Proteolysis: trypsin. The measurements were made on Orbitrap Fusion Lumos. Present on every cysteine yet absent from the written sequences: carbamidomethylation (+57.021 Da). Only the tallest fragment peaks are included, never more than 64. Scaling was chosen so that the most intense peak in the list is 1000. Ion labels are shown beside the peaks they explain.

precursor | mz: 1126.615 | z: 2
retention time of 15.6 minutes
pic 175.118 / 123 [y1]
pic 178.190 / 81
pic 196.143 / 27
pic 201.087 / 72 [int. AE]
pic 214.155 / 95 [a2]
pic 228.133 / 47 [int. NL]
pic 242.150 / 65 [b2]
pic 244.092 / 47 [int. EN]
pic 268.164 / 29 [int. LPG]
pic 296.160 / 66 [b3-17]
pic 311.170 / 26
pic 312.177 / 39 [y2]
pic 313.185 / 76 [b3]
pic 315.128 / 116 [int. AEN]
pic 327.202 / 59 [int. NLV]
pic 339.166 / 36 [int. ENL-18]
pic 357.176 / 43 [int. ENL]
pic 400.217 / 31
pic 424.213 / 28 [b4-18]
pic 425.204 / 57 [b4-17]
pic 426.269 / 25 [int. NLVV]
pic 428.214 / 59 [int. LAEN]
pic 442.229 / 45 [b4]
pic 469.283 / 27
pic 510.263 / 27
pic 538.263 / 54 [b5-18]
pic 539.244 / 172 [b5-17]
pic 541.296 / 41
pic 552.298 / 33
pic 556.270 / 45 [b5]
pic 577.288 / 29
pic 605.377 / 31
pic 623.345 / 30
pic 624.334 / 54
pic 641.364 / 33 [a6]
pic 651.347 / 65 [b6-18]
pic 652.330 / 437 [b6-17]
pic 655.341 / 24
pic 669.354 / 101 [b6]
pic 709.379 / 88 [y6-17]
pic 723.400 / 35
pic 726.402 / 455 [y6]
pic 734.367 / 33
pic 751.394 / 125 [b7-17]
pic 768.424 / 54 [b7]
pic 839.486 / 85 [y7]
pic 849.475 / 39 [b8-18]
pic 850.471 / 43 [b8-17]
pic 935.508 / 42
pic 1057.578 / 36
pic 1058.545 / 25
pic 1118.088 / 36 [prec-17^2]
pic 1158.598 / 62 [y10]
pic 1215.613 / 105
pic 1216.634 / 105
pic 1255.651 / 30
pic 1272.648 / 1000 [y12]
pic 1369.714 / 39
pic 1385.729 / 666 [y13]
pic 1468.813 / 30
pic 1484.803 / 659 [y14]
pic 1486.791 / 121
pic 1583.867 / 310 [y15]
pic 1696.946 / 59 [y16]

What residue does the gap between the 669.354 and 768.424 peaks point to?
Subtraction gives 99.070, which matches the residue mass of valine (V) (99.068).

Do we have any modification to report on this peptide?
No modification to report.

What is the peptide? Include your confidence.
1) QLAENLVVIGGTSMLPGFLHR: 0.99

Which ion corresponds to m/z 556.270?
Peak at m/z 556.270, assigned b5: the first 5 residues (QLAEN), charge 1+.

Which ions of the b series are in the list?
b2, b3, b4, b5, b6 and b7.